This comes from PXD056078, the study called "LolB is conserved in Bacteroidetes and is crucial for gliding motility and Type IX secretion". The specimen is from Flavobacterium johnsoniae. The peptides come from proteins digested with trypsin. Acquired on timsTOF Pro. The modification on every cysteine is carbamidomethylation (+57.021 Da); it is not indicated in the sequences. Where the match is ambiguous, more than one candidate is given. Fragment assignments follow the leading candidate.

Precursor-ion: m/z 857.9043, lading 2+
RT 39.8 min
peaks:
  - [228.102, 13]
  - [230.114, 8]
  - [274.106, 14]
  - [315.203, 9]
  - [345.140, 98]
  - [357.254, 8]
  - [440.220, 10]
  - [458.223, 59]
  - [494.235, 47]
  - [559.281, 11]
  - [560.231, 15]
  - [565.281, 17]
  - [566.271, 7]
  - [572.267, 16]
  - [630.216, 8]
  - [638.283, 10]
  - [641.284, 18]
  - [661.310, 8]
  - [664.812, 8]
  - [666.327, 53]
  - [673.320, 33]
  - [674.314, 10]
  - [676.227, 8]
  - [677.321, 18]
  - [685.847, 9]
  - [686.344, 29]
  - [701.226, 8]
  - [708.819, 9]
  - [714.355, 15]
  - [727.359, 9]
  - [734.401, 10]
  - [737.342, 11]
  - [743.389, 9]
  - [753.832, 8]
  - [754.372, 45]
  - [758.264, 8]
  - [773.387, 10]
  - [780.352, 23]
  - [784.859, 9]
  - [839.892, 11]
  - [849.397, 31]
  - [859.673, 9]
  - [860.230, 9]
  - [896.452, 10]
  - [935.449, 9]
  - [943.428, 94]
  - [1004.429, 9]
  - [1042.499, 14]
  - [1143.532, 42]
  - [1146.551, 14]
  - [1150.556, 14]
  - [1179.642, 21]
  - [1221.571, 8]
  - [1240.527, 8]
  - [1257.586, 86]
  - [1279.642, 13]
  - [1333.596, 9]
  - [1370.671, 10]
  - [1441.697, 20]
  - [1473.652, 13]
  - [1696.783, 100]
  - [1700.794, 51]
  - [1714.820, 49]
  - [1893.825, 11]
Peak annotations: 494.235 = y4, 565.281 = y5 +A, 666.327 = y6 +T, 780.352 = y7 +N, 943.428 = y8 +Y, 1042.499 = y9 +V, 1143.532 = y10 +T, 1257.586 = y11 +N, 1370.671 = y12 +I, 685.847 = y12²⁺, 1441.697 = y13 +A, 274.106 = b3 +DSA, 345.140 = b4 +A, 458.223 = b5 +I, 572.267 = b6 +N, 673.320 = b7 +T, 935.449 = b9 +VY, 1150.556 = b11 +NT, 1221.571 = b12 +A, 677.321 = y12-NH3²⁺, 440.220 = b5-H2O, 754.372 = b8-H2O, 849.397 = p-NH3²⁺, 230.114 = internal SAA
Likeliest peptide: DSAAINTVYNTAFGDR
Conf.: 0.99
Other possibilities: none in contention
Mods: none
Molecular formula: C73H111N21O27
Matched intensity: 56%
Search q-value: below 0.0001
Measured neutral mass: 1713.794 Da
Stretches of unproven order: D1-A3, F13-R16